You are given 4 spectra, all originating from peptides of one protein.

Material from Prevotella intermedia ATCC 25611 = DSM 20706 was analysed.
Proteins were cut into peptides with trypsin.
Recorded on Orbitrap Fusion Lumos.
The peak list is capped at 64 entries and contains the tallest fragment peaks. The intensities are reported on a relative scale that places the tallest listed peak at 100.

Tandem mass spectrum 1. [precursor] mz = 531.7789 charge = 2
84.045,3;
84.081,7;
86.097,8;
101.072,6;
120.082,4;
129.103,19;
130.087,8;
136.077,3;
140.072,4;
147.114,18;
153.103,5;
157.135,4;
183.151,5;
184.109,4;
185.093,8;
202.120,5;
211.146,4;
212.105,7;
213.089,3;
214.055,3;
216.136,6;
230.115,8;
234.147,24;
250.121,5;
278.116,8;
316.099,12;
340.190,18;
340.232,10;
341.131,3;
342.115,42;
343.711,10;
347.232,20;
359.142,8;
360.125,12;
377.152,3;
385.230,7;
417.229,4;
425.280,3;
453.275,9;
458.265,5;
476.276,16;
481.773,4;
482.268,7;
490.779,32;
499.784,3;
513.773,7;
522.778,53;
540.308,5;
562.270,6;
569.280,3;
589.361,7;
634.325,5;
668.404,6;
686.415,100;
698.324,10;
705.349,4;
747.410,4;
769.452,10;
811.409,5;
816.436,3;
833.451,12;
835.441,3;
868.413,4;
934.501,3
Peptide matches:
* QTM(ox)PLELSK [very strong]
Peak labels:
  147.114 y_1
  234.147 y_2
  347.232 y_3
  476.276 y_4
  589.361 y_5
  686.415 y_6
  343.711 y_6(2+)
  833.451 y_7
  417.229 y_7(2+)
  934.501 y_8
  230.115 b_2
  377.152 b_3
  129.103 y_1-18
  130.087 y_1-17
  216.136 y_2-18
  458.265 y_4-18
  668.404 y_6-18
  769.452 y_7-64
  385.230 y_7-64(2+)
  212.105 b_2-18
  213.089 b_2-17
  359.142 b_3-18
  360.125 b_3-17
  569.280 b_5-18
  698.324 b_6-18
  811.409 b_7-18
  101.072 a_1
  202.120 a_2
  499.784 precursor-64(2+)
  522.778 precursor-18(2+)
  183.151 int(PL-28)
  211.146 int(PL)
  340.190 int(PLE)
  453.275 int(PLEL)
  540.308 int(PLELS)
  84.045 imm(E-18)
  84.081 imm(K-17)
  86.097 imm(L/I)

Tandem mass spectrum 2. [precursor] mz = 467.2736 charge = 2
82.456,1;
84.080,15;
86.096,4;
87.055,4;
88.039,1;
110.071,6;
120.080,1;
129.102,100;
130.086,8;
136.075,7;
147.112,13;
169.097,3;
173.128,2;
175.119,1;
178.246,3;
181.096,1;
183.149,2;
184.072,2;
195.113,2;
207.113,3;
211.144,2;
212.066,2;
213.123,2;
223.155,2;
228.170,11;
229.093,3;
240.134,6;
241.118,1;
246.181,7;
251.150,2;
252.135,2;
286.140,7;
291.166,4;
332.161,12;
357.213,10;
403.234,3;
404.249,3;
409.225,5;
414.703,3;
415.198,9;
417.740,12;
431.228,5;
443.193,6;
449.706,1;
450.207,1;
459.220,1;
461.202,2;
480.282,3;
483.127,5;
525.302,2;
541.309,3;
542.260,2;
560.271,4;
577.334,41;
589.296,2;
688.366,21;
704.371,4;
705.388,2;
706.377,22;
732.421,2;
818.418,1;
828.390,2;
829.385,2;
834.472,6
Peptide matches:
* VKEPAYVK [very strong]
Peak labels:
  147.112 y_1
  246.181 y_2
  480.282 y_4
  577.334 y_5
  706.377 y_6
  834.472 y_7
  417.740 y_7(2+)
  228.170 b_2
  357.213 b_3
  525.302 b_5
  688.366 b_6
  129.102 y_1-18
  130.086 y_1-17
  409.225 y_7-17(2+)
  211.144 b_2-17
  332.161 int(PAY)
  431.228 int(PAYV)
  461.202 int(EPAY)
  84.080 imm(K-17)
  136.075 imm(Y)

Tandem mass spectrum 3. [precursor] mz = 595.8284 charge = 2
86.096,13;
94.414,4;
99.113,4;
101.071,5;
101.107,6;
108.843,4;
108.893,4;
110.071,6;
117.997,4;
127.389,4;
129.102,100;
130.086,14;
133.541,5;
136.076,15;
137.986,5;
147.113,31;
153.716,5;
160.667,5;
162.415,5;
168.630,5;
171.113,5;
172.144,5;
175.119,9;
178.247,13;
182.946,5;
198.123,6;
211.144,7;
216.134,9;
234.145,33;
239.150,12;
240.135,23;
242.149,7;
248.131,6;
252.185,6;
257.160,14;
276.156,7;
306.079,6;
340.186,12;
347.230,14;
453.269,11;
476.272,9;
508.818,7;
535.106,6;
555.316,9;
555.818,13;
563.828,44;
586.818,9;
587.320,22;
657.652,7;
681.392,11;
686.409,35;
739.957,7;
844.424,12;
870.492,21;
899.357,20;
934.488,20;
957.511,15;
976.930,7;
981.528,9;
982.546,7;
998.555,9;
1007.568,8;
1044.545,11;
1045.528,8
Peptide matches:
* KQTM(ox)PLELSK [very strong]
Peak labels:
  147.113 y_1
  234.145 y_2
  347.230 y_3
  476.272 y_4
  686.409 y_6
  934.488 y_8
  257.160 b_2
  844.424 b_7
  957.511 b_8
  1044.545 b_9
  129.102 y_1-18
  130.086 y_1-17
  216.134 y_2-18
  870.492 y_8-64
  998.555 y_9-64
  1045.528 y_9-17
  239.150 b_2-18
  240.135 b_2-17
  101.107 a_1
  563.828 precursor-64(2+)
  586.818 precursor-18(2+)
  587.320 precursor-17(2+)
  340.186 int(PLE)
  453.269 int(PLEL)
  86.096 imm(L/I)
  101.071 imm(Q)

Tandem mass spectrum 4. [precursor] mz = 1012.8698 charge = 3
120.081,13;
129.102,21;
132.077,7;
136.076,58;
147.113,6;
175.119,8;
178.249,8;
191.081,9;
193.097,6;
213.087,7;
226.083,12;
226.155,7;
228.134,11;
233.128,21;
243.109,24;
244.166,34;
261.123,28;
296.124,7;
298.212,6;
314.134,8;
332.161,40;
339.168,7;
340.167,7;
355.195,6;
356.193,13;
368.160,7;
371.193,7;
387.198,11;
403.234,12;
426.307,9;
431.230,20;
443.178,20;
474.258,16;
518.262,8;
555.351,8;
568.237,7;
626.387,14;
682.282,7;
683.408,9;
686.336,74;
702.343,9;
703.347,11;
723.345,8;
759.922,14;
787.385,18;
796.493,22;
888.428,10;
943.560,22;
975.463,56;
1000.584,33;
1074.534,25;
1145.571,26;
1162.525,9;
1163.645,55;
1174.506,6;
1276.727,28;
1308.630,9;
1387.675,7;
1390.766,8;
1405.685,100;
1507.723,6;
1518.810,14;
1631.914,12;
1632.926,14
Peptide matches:
* KALLEAGLFGYINQLPYAVSTTPDTEPK [very strong]
Peak labels:
  147.113 y_1
  244.166 y_2
  474.258 y_4
  686.336 y_6
  787.385 y_7
  888.428 y_8
  975.463 y_9
  1074.534 y_10
  1145.571 y_11
  1308.630 y_12
  1405.685 y_13
  703.347 y_13(2+)
  426.307 b_4
  555.351 b_5
  626.387 b_6
  683.408 b_7
  796.493 b_8
  943.560 b_9
  1000.584 b_10
  1163.645 b_11
  1276.727 b_12
  1390.766 b_13
  759.922 b_14(2+)
  1631.914 b_15
  129.102 y_1-18
  226.155 y_2-18
  355.195 y_3-18
  1387.675 y_13-18
  213.087 int(PD)
  228.134 int(IN)
  233.128 int(PY-28)
  243.109 int(NQ)
  261.123 int(PY)
  296.124 int(TPD-18)
  298.212 int(ALL)
  314.134 int(TPD)
  332.161 int(PYA)
  356.193 int(INQ)
  368.160 int(FGY)
  371.193 int(LEAG)
  431.230 int(PYAV)
  443.178 int(PDTE)
  518.262 int(PYAVS)
  120.081 imm(F)
  136.076 imm(Y)
  1632.926 b_15 13C

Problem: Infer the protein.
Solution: Na(+)-translocating NADH-quinone reductase subunit A (nqrA, A0A2M8TJM8).

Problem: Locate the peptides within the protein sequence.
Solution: KQTMPLELSK (21-30), QTMPLELSK (22-30), KALLEAGLFGYINQLPYAVSTTPDTEPK (121-148), VKEPAYVK (270-277).

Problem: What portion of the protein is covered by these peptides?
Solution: Sequence coverage is 10% (46 of 450 residues).